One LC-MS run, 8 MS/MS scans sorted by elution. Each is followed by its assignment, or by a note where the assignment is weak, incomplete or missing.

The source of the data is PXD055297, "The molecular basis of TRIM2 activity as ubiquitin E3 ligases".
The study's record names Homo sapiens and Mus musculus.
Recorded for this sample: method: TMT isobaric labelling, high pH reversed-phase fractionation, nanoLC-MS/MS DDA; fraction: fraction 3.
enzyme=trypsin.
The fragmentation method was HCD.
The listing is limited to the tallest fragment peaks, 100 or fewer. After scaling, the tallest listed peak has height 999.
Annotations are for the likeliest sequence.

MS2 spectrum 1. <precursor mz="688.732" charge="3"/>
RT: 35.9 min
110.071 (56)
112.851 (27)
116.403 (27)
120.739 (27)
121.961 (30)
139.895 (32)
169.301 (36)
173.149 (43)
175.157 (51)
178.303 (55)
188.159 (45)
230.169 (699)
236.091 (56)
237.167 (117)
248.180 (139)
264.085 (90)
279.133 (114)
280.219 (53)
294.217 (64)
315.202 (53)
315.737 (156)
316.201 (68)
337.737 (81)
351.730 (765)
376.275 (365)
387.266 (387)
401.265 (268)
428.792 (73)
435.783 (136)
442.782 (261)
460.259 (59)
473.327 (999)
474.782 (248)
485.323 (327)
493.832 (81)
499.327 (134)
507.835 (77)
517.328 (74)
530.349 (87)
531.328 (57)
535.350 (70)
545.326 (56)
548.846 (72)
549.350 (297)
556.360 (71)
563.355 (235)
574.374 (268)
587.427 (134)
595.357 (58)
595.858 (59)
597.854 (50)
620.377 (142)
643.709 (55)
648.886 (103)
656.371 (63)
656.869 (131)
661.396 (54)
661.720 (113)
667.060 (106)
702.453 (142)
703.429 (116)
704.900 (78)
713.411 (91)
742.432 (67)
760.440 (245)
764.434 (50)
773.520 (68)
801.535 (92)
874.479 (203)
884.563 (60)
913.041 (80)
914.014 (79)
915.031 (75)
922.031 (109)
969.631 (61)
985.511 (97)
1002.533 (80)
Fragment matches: y1 +K(+229.16) 376.275, y2 +P 473.327, y2^2 237.167, y3 +T 574.374, y5 +GE 760.440, y6 +N 874.479, y7 +Q 1002.533, b1 +(+229.16)-K(+229.16) 587.427, b1^2 294.217, b2 +D 702.453, b2^2 351.730, b3^2 +V 401.265, b4^2 +M(+15.99) 474.782, b5^2 +L 531.328, b6^2 +Q 595.357, y3-H2O 556.360, y5-H2O 742.432, y7-NH3 985.511, b4-CH4SO 884.563, a3 773.520, precursor-CH4SO^3 667.060, whole tag 230.169, b6^2 13C 595.858
Top candidate: (+229.16)-K(+229.16)DVM(+15.99)LQNGETPK(+229.16) via the M+1 peak (almost certain)
From protein: Chromodomain-helicase-DNA-binding protein 4 (Chd4, Q6PDQ2)

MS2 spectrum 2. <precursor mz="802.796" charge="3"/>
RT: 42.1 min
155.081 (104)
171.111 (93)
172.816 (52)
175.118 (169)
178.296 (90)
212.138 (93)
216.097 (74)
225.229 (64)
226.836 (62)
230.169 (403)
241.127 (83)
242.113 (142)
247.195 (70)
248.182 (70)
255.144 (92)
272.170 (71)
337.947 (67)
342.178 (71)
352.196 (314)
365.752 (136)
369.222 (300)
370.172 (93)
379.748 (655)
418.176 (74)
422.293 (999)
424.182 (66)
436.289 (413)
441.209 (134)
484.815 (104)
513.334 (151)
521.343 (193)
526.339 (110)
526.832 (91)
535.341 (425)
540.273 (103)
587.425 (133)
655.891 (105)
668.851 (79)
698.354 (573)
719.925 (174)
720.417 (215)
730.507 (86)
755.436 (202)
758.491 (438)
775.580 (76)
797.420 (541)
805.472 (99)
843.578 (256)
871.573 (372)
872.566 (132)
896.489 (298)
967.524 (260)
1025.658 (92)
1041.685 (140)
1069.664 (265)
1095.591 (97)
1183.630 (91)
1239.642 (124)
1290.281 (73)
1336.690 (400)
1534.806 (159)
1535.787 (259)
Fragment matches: y1 +R 175.118, y2 +P 272.170, y3 +P 369.222, y7 698.354, y8 +V 797.420, y9 +V 896.489, y10 +A 967.524, y11 +Q 1095.591, y13 +GS 1239.642, y14 +P 1336.690, y14^2 668.851, y16 +PT 1534.806, b1 +(+229.16)-K(+229.16) 587.425, b3 +GN 758.491, b3^2 379.748, b4 +L 871.573, b4^2 436.289, b5^2 +P 484.815, b6 +T 1069.664, b6^2 535.341, b9^2 +PGS 655.891, b10^2 +Q 719.925, b11^2 +A 755.436, y2-NH3 255.144, y3-NH3 352.196, b6-H2O^2 526.339, b6-NH3^2 526.832, a4 843.578, internal PG 155.081, internal AV 171.111, internal SQ 216.097, internal PGS 242.113, internal PGSQ 370.172, internal PGSQA 441.209, internal PGSQAV 540.273, whole tag 230.169
Top candidate: (+229.16)-K(+229.16)GNLPTPGSQAVVGGSQPPR via the M+1 peak (almost certain)
From protein: E3 ubiquitin-protein ligase ZNF598 (Znf598, Q80YR4)

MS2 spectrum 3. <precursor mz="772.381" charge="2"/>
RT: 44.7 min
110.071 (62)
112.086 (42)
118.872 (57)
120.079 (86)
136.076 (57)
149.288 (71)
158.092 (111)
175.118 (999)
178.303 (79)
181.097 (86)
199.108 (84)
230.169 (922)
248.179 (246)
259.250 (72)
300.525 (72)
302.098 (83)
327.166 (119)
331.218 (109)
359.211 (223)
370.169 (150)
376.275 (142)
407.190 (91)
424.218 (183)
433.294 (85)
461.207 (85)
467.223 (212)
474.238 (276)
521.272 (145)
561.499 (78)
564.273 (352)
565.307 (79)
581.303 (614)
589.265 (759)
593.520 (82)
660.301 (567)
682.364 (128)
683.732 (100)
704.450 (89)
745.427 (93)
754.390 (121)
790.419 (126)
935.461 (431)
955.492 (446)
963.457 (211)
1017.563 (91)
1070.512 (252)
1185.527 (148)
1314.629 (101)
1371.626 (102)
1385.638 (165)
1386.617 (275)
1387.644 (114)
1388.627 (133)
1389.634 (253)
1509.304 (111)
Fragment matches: y1 +R 175.118, y5 581.303, y8 +ALW(+3.99) 955.492, b1 +(+229.16)-E 359.211, b2 +D 474.238, b3 +D 589.265, b4 +A 660.301, b6 +LW(+3.99) 963.457, y1-NH3 158.092, y3-NH3 370.169, y4-NH3 467.223, y5-NH3 564.273, a1 331.218, a6 935.461, internal DDA 302.098, internal PPPD 407.190, immonium R-NH3 112.086, whole tag 230.169
Top candidate: (+229.16)-EDDALW(+3.99)PPPDR (highly likely)

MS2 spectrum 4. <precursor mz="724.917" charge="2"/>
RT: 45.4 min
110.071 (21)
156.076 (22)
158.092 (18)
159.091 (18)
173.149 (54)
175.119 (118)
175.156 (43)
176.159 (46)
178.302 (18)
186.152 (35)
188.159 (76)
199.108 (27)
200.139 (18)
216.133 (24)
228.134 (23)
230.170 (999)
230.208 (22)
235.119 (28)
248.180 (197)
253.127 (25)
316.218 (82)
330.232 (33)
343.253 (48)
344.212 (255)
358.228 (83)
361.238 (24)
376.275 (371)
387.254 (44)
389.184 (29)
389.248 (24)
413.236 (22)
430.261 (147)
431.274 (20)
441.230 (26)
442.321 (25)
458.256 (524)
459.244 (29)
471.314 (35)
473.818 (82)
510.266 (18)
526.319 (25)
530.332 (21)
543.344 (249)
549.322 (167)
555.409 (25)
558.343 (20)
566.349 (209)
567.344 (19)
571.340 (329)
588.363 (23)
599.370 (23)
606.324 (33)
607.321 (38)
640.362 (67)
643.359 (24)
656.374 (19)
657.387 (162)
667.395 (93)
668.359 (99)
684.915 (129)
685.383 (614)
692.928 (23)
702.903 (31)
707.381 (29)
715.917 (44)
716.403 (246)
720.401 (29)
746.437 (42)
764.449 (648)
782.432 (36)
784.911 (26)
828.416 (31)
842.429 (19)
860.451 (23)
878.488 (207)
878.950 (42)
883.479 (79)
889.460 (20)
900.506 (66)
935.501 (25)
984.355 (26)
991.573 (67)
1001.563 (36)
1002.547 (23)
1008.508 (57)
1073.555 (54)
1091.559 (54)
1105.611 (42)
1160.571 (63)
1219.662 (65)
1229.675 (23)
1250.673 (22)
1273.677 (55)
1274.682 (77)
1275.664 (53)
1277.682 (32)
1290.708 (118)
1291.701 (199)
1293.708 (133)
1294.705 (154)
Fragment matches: y1 +K(+229.16) 376.275, y2 +W(+3.99) 566.349, y3 +T 667.395, y4 +P 764.449, y5 +N 878.488, y6 +L 991.573, y7 +N 1105.611, b1 +(+229.16)-N 344.212, b2 +N 458.256, b3 +L 571.340, b4 +N 685.383, b5 +P 782.432, b6 +T 883.479, b7 +W(+3.99) 1073.555, y2-NH3 549.322, y4-H2O 746.437, b2-NH3 441.230, b4-NH3 668.359, a1 316.218, a2 430.261, a3 543.344, a4 657.387, precursor-H2O^2 715.917, precursor-NH3^2 716.403, internal PT 199.108, internal NL-CO 200.139, internal NL 228.134, immonium W 159.091, whole tag 230.170
Top candidate: (+229.16)-NNLNPTW(+3.99)K(+229.16) (highly likely)

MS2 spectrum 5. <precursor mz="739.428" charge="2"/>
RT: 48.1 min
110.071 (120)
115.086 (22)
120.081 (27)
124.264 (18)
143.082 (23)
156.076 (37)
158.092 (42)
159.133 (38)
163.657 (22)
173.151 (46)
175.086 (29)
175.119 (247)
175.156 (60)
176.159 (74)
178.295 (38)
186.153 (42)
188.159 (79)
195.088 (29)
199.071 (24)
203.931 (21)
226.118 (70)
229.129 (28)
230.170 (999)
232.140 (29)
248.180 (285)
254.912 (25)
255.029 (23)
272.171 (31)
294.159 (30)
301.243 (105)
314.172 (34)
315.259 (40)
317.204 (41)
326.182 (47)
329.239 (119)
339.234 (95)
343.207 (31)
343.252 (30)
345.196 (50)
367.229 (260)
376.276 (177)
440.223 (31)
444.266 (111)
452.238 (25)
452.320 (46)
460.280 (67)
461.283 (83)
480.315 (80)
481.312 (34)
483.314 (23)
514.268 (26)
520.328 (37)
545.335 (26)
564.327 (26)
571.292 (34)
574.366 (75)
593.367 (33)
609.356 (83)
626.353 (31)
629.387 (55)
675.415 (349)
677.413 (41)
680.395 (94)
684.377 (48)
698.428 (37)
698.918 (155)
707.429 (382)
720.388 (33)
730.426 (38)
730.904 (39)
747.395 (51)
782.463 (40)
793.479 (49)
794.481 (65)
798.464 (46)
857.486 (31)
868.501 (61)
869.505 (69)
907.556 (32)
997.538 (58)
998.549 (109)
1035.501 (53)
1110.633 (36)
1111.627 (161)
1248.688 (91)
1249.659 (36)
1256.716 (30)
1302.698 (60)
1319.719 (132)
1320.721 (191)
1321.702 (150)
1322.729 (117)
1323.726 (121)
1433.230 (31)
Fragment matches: y1 +R 175.119, y2 +G 232.140, y5 +GPQ 514.268, y6 +G 571.292, y7 +L 684.377, y9 +AL 868.501, y10 +E 997.538, y11 +I 1110.633, b1 +(+229.16)-H 367.229, b2 +I 480.315, b3 +E 609.356, b4 +A 680.395, b5 +L 793.479, y1-NH3 158.092, y4-NH3 440.223, a1 339.234, a2 452.320, precursor-NH3^2 730.426, immonium H 110.071, whole tag 230.170, b5 13C 794.481, y9 13C 869.505, y10 13C 998.549, y11 13C 1111.627
Top candidate: (+229.16)-HIEALLGGPQGR via the M+1 peak (almost certain)
From protein: Cysteine--tRNA ligase, cytoplasmic (Cars1, Q9ER72)

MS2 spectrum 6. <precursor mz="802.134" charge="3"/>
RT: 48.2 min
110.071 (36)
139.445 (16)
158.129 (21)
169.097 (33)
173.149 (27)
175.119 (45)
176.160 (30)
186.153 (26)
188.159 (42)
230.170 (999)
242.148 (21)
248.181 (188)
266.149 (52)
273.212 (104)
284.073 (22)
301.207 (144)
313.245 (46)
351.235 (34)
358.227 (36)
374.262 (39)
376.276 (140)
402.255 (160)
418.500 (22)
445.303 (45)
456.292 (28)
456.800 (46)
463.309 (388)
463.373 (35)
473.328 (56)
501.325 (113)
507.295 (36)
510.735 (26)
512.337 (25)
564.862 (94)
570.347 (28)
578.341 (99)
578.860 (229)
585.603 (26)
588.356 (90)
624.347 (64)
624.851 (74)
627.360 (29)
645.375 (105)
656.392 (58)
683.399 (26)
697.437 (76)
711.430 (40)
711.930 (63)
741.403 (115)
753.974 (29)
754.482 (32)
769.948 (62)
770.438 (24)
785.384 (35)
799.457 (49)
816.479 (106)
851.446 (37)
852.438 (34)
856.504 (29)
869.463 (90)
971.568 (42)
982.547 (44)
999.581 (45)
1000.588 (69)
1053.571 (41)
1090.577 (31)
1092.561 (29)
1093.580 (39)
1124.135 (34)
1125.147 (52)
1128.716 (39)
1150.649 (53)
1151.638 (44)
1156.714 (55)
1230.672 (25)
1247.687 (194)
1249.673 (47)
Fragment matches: y1 +K(+229.16) 376.276, y2 +S 463.309, y3 +D 578.341, y4 +Y 741.403, y5 +Q 869.463, y6 +I 982.547, y7 +A 1053.571, y8 +P 1150.649, y9 +P 1247.687, y9^2 624.347, b1 +(+229.16)-A 301.207, b2 +T 402.255, b3 +V 501.325, b4 +S 588.356, b5 +G 645.375, b7 +PG 799.457, b8 +K(+229.16) 1156.714, b8^2 578.860, b11^2 +PPA 711.430, y2-H2O 445.303, y5-H2O 851.446, y5-NH3 852.438, y9-NH3 1230.672, b4-H2O 570.347, b5-H2O 627.360, a1 273.212, a2 374.262, a3 473.328, a8 1128.716, internal PA 169.097, internal IQ 242.148, internal PPA 266.149, internal PPAIQ 507.295, internal PGK(+229.16) 512.337, whole tag 230.170, y9^2 13C 624.851, b11^2 13C 711.930
Top candidate: (+229.16)-ATVSGPGK(+229.16)PPAIQYDSK(+229.16) via the M+1 peak (almost certain)
From protein: BRD4-interacting chromatin-remodeling complex-associated protein (Bicra, F8VPZ9)

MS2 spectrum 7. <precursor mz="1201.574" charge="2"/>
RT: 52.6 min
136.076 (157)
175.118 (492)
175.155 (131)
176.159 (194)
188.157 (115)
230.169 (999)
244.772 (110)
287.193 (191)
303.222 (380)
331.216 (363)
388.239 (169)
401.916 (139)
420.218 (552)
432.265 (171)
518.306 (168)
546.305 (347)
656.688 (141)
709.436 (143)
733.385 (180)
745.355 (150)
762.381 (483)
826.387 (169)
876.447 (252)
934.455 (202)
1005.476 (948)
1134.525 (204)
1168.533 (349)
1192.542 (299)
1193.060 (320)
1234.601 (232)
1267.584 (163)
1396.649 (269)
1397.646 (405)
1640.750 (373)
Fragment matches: y1 +R 175.118, y4 +ASS 420.218, y7 +AIE 733.385, y9 +SN 934.455, y11 +EA 1134.525, b1 +(+229.16)-T 331.216, b2 +T 432.265, b3 +N 546.305, b5 +TD 762.381, b7 +NE 1005.476, b8 +Y 1168.533, b9 +V 1267.584, b10 +E 1396.649, b5-NH3 745.355, a1 303.222, a3 518.306, precursor-NH3^2 1192.542, immonium Y 136.076, whole tag 230.169, b10 13C 1397.646
Top candidate: (+229.16)-TTNTDNEYVEASNAIEASSR via the M+1 peak (more likely than not) or (+229.16)-TTNTDNEYVEASN(+0.98)AIEASSR (less likely)
From protein: Melanoma-associated antigen D1 (Tro, Q6DIC6)

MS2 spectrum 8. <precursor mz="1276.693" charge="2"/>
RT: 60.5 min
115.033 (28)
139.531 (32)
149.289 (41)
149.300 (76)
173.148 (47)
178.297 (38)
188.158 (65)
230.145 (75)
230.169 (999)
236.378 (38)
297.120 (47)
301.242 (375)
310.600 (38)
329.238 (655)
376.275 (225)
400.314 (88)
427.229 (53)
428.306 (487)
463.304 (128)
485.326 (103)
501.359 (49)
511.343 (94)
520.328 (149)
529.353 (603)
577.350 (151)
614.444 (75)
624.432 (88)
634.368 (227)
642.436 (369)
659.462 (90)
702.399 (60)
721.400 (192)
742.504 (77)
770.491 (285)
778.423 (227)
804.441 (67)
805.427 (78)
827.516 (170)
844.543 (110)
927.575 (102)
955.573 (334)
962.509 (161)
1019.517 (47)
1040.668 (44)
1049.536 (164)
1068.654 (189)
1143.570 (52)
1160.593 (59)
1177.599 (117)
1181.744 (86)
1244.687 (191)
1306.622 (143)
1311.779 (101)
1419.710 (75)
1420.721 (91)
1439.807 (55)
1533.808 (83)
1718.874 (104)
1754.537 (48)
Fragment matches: y1 +K(+229.16) 376.275, y2 +S 463.304, y3 +G 520.328, y4 +G 577.350, y5 +G 634.368, y6 +S 721.400, b1 +(+229.16)-V 329.238, b2 +V 428.306, b3 +T 529.353, b4 +L 642.436, b5 +Q 770.491, b6 +G 827.516, b7 +Q 955.573, b8 +I 1068.654, b9 +I 1181.744, y7-CH4SO 804.441, y9-CH4SO 962.509, y10-CH4SO 1049.536, y11-CH4SO 1177.599, b3-H2O 511.343, b4-H2O 624.432, a1 301.242, a2 400.314, a3 501.359, a4 614.444, a5 742.504, a7 927.575, a8 1040.668, internal LQGQ 427.229, whole tag 230.169
Top candidate: (+229.16)-VVTLQGQIIEQSGTM(+15.99)SGGGSK(+229.16) via the M+1 peak (highly likely) or (+229.16)-VVTLQGQIIEQ(+0.98)SGTM(+15.99)SGGGSK(+229.16) (less likely)
From protein: Structural maintenance of chromosomes protein 4 (Smc4, Q8CG47)